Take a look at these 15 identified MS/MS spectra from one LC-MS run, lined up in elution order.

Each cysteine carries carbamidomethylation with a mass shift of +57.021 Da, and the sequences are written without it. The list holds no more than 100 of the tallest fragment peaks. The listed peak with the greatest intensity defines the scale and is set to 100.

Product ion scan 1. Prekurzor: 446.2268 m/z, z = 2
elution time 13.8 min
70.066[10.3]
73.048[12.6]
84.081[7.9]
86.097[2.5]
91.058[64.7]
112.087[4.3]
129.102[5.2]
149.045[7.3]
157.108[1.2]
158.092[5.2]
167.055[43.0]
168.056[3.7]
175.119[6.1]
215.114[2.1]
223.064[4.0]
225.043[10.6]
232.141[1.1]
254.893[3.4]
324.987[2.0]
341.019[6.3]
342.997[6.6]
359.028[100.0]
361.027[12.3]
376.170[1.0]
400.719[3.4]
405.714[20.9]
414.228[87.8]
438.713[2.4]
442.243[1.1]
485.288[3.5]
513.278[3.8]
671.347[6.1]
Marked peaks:
mz,ion
414.23,precursor-CH4SO^2
671.35,y7-CH4SO
175.12,y1
158.09,y1-NH3
112.09,immonium R-NH3
513.28,b5
215.11,y2-NH3
157.11,y1-H2O
442.24,b4
232.14,y2
Proposed sequence: RGEVAM(ox)GR
ID confidence: fairly high, 90%
Precursor error: -0.2 ppm
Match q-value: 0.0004
Precursor neutral mass: 890.439 Da
Order not fixed by the main ion series: R1-V4

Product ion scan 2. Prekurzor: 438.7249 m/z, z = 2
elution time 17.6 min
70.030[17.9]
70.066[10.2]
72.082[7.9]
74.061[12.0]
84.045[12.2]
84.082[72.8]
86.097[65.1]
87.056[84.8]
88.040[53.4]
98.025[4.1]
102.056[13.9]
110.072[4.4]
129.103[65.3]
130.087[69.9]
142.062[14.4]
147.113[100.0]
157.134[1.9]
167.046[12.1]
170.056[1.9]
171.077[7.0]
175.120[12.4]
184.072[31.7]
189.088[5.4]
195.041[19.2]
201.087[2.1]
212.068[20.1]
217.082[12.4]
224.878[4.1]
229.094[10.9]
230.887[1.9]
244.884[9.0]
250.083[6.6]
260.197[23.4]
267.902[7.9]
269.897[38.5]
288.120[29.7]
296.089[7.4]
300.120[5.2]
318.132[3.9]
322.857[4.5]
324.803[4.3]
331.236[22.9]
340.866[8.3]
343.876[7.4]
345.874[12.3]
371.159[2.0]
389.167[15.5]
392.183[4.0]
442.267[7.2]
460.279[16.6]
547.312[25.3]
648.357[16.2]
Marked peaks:
mz,ion
147.11,y1
87.06,a1
84.08,immonium K-NH3
130.09,y1-NH3
129.10,y1-H2O
86.10,immonium L/I
288.12,internal-SEA
547.31,y5
260.20,y2
331.24,y3
212.07,b2-NH3
460.28,y4
648.36,y6
389.17,internal-TSEA
102.06,immonium E
217.08,internal-SE
84.05,immonium E-H2O
74.06,immonium T
229.09,b2
442.27,y4-H2O
171.08,internal-TS-H2O
189.09,internal-TS
300.12,internal-TSE-H2O
318.13,internal-TSE
201.09,internal-EA
Proposed sequence: NNTSEAIK
ID confidence: high, 99%
Precursor error: +0.4 ppm
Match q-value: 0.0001
Precursor neutral mass: 875.435 Da
Order not fixed by the main ion series: none

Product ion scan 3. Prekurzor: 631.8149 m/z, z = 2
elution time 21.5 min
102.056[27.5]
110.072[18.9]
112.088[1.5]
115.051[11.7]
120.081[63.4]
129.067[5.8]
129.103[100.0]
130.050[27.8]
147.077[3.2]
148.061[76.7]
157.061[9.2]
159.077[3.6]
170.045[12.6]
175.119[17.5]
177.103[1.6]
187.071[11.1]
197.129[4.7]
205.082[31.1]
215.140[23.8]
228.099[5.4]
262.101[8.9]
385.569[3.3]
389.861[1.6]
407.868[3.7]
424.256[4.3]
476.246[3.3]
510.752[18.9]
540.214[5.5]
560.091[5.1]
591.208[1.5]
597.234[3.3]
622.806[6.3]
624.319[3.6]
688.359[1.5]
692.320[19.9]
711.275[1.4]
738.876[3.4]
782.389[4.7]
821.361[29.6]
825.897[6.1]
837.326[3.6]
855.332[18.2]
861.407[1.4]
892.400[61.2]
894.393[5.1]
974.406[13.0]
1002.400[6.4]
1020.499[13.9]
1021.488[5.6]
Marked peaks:
mz,ion
892.40,y8
821.36,y7
102.06,a1
215.14,a2
692.32,y6
510.75,y9^2
175.12,y1
1020.50,y9
622.81,precursor-H2O^2
424.26,b4-H2O
476.25,y4
112.09,immonium R-NH3
Proposed sequence: EIKAESEEATR
ID confidence: high, 99%
Precursor error: +0.2 ppm
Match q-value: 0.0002
Precursor neutral mass: 1261.615 Da
Order not fixed by the main ion series: E1-I2, S6-E7, E8-T10

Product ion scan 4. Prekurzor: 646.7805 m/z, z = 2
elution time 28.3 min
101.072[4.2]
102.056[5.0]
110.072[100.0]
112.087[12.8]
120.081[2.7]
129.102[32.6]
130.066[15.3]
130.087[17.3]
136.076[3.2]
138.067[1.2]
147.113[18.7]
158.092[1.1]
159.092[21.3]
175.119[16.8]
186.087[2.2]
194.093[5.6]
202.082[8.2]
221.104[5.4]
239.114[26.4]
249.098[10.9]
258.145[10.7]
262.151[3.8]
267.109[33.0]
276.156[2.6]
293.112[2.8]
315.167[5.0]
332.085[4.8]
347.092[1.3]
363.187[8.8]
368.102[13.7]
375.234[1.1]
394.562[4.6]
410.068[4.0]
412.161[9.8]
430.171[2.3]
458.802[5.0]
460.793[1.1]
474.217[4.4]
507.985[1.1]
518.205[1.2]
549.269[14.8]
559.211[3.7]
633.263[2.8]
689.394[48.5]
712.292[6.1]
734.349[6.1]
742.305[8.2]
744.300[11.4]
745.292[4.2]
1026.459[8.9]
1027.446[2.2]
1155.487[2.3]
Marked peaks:
mz,ion
110.07,immonium H
267.11,b2
129.10,y1-H2O
239.11,a2
159.09,immonium W
147.11,y1
130.09,y1-NH3
549.27,y4
744.30,b6
249.10,b2-H2O
258.15,y2-H2O
412.16,b3-H2O
1026.46,y8
363.19,y3
734.35,y6
102.06,immonium E
101.07,immonium Q
559.21,b4
136.08,immonium Y
293.11,internal-EY
276.16,y2
430.17,b3
1155.49,y9
186.09,internal-GQ
158.09,internal-GQ-CO
Proposed sequence: HEYEGQWSEK
ID confidence: high, 99%
Precursor error: -0.4 ppm
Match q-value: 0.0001
Precursor neutral mass: 1291.546 Da
Order not fixed by the main ion series: G5-Q6

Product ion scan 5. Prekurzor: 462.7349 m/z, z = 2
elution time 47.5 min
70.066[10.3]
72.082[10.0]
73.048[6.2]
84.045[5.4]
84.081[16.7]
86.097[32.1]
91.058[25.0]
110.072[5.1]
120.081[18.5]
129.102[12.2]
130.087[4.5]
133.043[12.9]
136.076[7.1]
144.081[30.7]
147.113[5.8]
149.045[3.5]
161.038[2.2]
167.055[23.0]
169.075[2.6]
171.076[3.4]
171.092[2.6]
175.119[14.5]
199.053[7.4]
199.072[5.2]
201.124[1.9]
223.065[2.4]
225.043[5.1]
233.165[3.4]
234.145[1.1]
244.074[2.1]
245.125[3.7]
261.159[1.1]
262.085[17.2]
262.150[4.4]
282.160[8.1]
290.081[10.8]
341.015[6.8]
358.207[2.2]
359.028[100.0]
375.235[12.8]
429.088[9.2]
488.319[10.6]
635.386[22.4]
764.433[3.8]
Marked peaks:
mz,ion
86.10,immonium L/I
635.39,y5
120.08,immonium F
262.09,a2
175.12,y1
133.04,a1
375.24,y3
290.08,b2
488.32,y4
84.05,immonium E-H2O
262.15,y2
764.43,y6
245.13,y2-NH3
358.21,y3-NH3
Proposed sequence: CEFILSR
ID confidence: high, 99%
Precursor error: +1.9 ppm
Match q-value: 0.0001
Precursor neutral mass: 923.455 Da
Order not fixed by the main ion series: none

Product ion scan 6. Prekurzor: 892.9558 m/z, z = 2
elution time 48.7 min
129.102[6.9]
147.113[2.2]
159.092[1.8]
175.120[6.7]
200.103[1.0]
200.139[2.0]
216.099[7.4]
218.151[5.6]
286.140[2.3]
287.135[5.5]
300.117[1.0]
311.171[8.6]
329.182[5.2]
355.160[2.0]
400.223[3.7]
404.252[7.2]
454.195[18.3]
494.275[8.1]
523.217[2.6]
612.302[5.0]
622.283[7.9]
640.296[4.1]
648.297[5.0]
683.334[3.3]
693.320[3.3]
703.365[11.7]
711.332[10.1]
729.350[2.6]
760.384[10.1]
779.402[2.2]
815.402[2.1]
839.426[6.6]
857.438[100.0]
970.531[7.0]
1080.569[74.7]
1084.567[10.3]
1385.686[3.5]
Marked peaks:
mz,ion
857.44,y9
454.20,internal-PGPSD
703.37,y7
1084.57,y11
760.38,y8
311.17,b3-H2O
216.10,internal-SQ
404.25,y4
970.53,y10
129.10,y1-H2O
839.43,y9-H2O
218.15,y2
287.14,internal-SQA
329.18,b3
400.22,b4
1385.69,y14
683.33,b7-H2O
147.11,y1
815.40,b8
200.14,y2-H2O
300.12,internal-PSD
200.10,internal-QA
Proposed sequence: ISQASDVNLPGPSDSVAK
ID confidence: high, 99%
Precursor error: +1.0 ppm
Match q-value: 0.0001
Precursor neutral mass: 1783.897 Da
Order not fixed by the main ion series: I1-Q3, S5-V7, P12-D14, S15-V16

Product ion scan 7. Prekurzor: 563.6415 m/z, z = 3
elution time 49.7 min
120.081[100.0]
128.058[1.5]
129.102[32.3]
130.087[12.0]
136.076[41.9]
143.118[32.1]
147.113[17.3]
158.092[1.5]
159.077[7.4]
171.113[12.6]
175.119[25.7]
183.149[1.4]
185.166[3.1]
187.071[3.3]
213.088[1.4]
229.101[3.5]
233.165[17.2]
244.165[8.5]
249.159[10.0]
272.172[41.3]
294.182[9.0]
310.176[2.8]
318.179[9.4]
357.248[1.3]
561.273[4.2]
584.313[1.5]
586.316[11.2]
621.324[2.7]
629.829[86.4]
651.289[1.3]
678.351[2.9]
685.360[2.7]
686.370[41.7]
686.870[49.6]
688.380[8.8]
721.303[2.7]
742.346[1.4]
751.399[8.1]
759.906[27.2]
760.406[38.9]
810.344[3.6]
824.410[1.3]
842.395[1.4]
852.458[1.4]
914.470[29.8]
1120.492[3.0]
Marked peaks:
mz,ion
120.08,immonium F
629.83,y11^2
686.87,y12^2 13C
686.37,y12^2
760.41,y13^2 13C
143.12,a2
914.47,y8
759.91,y13^2
175.12,y1
171.11,b2
586.32,y10^2
318.18,b3
688.38,y6
751.40,y13-NH3^2
158.09,y1-NH3
Proposed sequence: GLFISTRPENGIQTR
ID confidence: high, 99%
Precursor error: +1.2 ppm
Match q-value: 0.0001
Precursor neutral mass: 1687.903 Da
Order not fixed by the main ion series: G1-L2, T6-R7, P8-E9, N10-T14

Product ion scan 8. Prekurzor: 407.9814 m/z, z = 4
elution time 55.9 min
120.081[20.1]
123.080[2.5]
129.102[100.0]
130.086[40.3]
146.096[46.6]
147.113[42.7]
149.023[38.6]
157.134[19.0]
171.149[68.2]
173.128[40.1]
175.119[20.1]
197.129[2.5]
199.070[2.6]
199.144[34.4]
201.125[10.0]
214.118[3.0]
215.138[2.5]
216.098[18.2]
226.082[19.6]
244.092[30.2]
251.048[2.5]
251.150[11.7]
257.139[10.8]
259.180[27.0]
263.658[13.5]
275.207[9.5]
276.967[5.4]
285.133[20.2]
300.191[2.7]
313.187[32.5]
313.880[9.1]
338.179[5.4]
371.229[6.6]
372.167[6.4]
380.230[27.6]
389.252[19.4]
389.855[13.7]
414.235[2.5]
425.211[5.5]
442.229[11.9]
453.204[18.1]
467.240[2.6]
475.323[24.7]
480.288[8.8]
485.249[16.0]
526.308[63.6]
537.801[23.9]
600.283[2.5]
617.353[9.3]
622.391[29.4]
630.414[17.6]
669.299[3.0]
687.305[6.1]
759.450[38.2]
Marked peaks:
mz,ion
129.10,y1-H2O
171.15,a2
147.11,y1
130.09,y1-NH3
759.45,y6
199.14,b2
313.19,b3
622.39,y5
380.23,y6^2
475.32,y4
537.80,y9^2
120.08,immonium F
485.25,internal-SIHF
442.23,b4
275.21,y2
480.29,y8^2
372.17,internal-HFS
414.24,a4
Proposed sequence: VVNELDSIHFSLKK
ID confidence: high, 99%
Precursor error: +1.9 ppm
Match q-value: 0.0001
Precursor neutral mass: 1627.896 Da
Order not fixed by the main ion series: S7-I8, S11-L12

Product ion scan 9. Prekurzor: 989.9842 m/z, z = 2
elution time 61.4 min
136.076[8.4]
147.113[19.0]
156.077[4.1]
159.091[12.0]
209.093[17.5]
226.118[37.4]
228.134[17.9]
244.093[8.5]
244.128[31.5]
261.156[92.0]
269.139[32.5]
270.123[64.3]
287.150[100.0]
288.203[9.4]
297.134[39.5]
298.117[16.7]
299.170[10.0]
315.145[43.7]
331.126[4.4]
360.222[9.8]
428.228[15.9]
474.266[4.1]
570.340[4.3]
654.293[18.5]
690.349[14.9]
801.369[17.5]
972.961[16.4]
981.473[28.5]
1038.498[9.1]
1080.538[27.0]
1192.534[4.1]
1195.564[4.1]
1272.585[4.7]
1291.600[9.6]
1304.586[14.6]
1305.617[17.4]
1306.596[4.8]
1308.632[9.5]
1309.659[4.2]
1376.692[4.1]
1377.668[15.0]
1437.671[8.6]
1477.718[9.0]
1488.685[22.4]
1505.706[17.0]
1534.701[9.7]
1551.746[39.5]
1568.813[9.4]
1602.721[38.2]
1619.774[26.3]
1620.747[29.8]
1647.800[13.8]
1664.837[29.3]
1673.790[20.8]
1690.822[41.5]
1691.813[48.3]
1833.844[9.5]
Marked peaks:
mz,ion
287.15,a2
261.16,y2
315.15,b2
297.13,b2-H2O
1551.75,y13
1602.72,b13-NH3
244.13,y2-NH3
1664.84,y14
981.47,precursor-NH3^2
1080.54,y9
1619.77,b13
1488.69,b12-NH3
147.11,y1
654.29,b5-NH3
228.13,internal-LN
801.37,b13-H2O^2
1505.71,b12
298.12,b2-NH3
428.23,b3
690.35,y6
1647.80,y14-NH3
159.09,immonium W
360.22,y3
1534.70,y13-NH3
1833.84,y15-NH3
1308.63,y11
1038.50,b8-NH3
1437.67,y12
244.09,internal-NE
136.08,immonium Y
1272.59,b10-NH3
331.13,internal-SEN
474.27,y4
1195.56,y10
Proposed sequence: QWLNEIDRYASENVNK
ID confidence: high, 99%
Precursor error: -0.3 ppm
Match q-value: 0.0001
Precursor neutral mass: 1977.954 Da
Order not fixed by the main ion series: Q1-W2, R8-A10, S11-E12

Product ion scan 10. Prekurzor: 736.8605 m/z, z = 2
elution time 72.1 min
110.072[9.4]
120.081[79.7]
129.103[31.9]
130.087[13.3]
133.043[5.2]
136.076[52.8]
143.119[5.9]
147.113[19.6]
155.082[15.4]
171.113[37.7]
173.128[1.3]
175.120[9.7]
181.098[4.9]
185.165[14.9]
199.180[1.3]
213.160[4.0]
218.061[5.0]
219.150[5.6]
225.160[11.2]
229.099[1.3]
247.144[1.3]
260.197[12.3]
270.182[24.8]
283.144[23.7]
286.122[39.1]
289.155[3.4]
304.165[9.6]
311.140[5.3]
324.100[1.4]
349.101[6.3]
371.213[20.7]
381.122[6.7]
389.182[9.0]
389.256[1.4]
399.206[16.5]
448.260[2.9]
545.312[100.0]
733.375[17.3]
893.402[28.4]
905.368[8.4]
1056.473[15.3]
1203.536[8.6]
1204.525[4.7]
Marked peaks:
mz,ion
545.31,y5
120.08,immonium F
136.08,immonium Y
286.12,internal-GMP
171.11,b2
129.10,y1-H2O
893.40,y8
270.18,b3
283.14,internal-FY-CO
147.11,y1
733.38,y7
399.21,internal-PGMI
155.08,internal-PG
1056.47,y9
130.09,y1-NH3
260.20,y2
304.17,internal-GVF
1203.54,y10
381.12,internal-YCG
349.10,internal-CGM
143.12,a2
219.15,internal-VF-CO
311.14,internal-FY
133.04,immonium C(cam)
218.06,internal-CG
448.26,y4
324.10,internal-YC
229.10,internal-MP
247.14,internal-VF
Proposed sequence: IGVFYCGMPGMIK
ID confidence: high, 99%
Precursor error: +2.6 ppm
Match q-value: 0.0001
Precursor neutral mass: 1471.706 Da
Order not fixed by the main ion series: I1-G2, G7-M8, G10-M11

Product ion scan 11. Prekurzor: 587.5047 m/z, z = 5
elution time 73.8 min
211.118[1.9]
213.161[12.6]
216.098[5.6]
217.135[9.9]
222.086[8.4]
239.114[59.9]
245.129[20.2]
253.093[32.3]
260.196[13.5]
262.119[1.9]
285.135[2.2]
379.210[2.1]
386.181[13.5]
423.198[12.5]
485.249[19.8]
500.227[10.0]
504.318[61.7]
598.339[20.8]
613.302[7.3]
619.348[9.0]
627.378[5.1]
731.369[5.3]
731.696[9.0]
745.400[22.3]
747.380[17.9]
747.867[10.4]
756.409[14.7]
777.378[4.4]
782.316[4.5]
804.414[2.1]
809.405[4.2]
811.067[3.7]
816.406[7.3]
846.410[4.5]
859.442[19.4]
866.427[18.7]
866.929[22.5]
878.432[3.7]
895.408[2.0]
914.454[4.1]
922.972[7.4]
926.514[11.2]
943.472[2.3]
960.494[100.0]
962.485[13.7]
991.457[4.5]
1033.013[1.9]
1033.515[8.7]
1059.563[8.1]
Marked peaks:
mz,ion
504.32,y4
239.11,b2
866.93,b15^2 13C
866.43,b15^2
756.41,y6
386.18,b3
260.20,y2
423.20,internal-GLHD
926.51,y8
500.23,b5
619.35,y5
731.70,y18^3
922.97,b16^2
613.30,b6
809.41,b14^2
914.45,b16-NH3^2
1033.01,b18^2
211.12,a2
262.12,internal-FGG
Proposed sequence: THFGGLKDEDRIFTNLYGLHDPFLK
ID confidence: high, 99%
Precursor error: -0.0 ppm
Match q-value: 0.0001
Precursor neutral mass: 2932.487 Da
Order not fixed by the main ion series: T1-H2, D8-T14, P22-F23, L24-K25

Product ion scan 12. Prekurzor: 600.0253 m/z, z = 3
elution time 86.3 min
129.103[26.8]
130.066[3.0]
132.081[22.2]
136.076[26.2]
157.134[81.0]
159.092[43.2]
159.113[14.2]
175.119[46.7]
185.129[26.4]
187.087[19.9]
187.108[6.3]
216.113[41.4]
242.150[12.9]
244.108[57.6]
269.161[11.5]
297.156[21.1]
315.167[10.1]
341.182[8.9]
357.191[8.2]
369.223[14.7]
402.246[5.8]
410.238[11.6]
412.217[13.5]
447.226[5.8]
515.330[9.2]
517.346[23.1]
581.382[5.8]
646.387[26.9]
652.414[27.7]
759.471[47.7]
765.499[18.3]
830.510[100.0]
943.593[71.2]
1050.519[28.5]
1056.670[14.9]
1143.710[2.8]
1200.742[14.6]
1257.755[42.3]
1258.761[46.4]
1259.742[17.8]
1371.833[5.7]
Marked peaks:
mz,ion
830.51,y7
157.13,a2
943.59,y8
244.11,internal-GW
759.47,y6
175.12,y1
1258.76,y12 13C
159.09,immonium W
1257.76,y12
216.11,internal-GW-CO
646.39,y5
185.13,b2
517.35,y4
1056.67,y9
1200.74,y11
242.15,b3
315.17,internal-LGGS
357.19,internal-IGW
1143.71,y10
Proposed sequence: AIGWLGGSILALETLKR
ID confidence: high, 99%
Precursor error: +1.6 ppm
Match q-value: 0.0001
Precursor neutral mass: 1797.054 Da
Order not fixed by the main ion series: A1-I2, W4-L5, T14-K16

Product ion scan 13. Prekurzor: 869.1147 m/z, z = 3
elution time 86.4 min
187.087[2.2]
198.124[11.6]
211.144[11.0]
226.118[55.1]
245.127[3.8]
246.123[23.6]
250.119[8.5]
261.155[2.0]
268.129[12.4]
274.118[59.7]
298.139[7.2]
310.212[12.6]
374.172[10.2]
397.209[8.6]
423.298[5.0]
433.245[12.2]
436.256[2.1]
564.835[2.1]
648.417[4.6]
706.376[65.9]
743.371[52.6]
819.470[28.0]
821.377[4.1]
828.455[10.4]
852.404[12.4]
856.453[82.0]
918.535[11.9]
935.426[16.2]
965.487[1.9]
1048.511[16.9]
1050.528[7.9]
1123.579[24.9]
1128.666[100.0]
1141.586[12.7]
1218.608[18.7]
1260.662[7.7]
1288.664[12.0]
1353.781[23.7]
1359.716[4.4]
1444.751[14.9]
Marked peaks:
mz,ion
856.45,b7
743.37,b6
1123.58,b10-H2O
1218.61,y11
1048.51,y9
935.43,y8
1444.75,b13
1141.59,b10
433.25,y4
1288.66,b11
828.46,a7
1260.66,a11
821.38,y7
261.16,y2
Proposed sequence: RENLTEIPSTFVGIINDCITANK
ID confidence: high, 99%
Precursor error: +0.2 ppm
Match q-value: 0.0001
Precursor neutral mass: 2604.322 Da
Order not fixed by the main ion series: R1-E6, P8-T10, D17-I19, T20-A21, N22-K23

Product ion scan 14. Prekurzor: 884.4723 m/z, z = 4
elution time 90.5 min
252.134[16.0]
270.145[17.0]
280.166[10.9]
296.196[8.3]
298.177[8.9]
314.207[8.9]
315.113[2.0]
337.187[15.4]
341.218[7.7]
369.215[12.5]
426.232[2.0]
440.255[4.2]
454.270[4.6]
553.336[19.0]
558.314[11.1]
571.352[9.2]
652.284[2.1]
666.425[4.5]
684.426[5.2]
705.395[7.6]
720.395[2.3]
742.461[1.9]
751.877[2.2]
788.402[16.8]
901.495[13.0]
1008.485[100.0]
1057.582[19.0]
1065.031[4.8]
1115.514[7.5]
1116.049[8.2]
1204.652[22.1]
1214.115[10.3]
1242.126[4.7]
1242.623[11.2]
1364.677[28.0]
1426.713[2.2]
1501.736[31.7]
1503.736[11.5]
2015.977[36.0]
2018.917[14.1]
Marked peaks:
mz,ion
1008.49,y17^2
2015.98,y17
1501.74,y12
1364.68,y11
1204.65,y10
1057.58,y9
553.34,b6-H2O
270.15,internal-PTA
788.40,y6
252.13,internal-PTA-H2O
901.50,y7
369.22,internal-GIPT
1242.62,y22^2 13C
558.31,y4
280.17,internal-PVT-H2O
571.35,b6
298.18,internal-PVT
314.21,b3
296.20,b3-H2O
684.43,b7
1065.03,y18^2
1242.13,y22^2
666.43,b7-H2O
315.11,internal-PGC
Proposed sequence: VITLSGIPTAVGPVTIPGCTVHCFGVITEHVFR
ID confidence: fairly high, 90%
Precursor error: +2.1 ppm
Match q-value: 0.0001
Precursor neutral mass: 3533.860 Da
Order not fixed by the main ion series: V1-T3, L4-G6, P8-V11, G12-T15, P17-V21, G25-V26, T28-E29, H30-R33

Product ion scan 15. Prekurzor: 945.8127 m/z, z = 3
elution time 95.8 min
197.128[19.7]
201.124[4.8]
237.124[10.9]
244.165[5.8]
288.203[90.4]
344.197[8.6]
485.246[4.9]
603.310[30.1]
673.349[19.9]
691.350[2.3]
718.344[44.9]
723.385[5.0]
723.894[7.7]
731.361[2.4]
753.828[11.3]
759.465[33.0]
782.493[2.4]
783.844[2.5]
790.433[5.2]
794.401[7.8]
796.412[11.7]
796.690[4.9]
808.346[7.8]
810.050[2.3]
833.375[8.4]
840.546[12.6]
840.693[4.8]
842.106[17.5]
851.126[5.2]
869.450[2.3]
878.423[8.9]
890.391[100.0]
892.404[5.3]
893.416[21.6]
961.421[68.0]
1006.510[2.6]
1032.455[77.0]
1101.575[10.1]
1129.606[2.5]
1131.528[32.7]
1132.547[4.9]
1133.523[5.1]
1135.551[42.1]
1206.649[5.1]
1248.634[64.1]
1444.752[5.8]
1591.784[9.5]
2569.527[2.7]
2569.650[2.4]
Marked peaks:
mz,ion
890.39,y8
288.20,y2
1032.46,y10
961.42,y9
1248.63,b11
718.34,y6
1135.55,b10
1131.53,y11
603.31,y5
893.42,b8
673.35,b12^2
197.13,internal-PV
796.41,b14^2
1591.78,b14
344.20,internal-PVF
833.38,y7
794.40,y15^2
1444.75,b13
1006.51,b9
Proposed sequence: FGSSYLTHIELPVFLVAAGDDEADLR
ID confidence: high, 99%
Precursor error: +1.3 ppm
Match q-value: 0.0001
Precursor neutral mass: 2834.416 Da
Order not fixed by the main ion series: F1-H8, E22-D24, L25-R26

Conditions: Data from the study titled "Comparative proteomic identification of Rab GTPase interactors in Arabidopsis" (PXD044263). This one is from Arabidopsis thaliana. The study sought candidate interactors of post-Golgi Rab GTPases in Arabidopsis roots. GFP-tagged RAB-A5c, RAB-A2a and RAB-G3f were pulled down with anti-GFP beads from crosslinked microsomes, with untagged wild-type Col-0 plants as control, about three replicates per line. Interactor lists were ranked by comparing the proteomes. Sample details: strain: Col-0; material: roots; treatment: naphthyl acetic acid; dose: 5 µM; time: 3 days after treatment (17 days growth); medium: 0.3x Murashige and Skoog, 1% sucrose, liquid; extract: anti-GFP co-immunoprecipitation of crosslinked microsomes. The digesting enzyme was trypsin. Instrument | Q Exactive.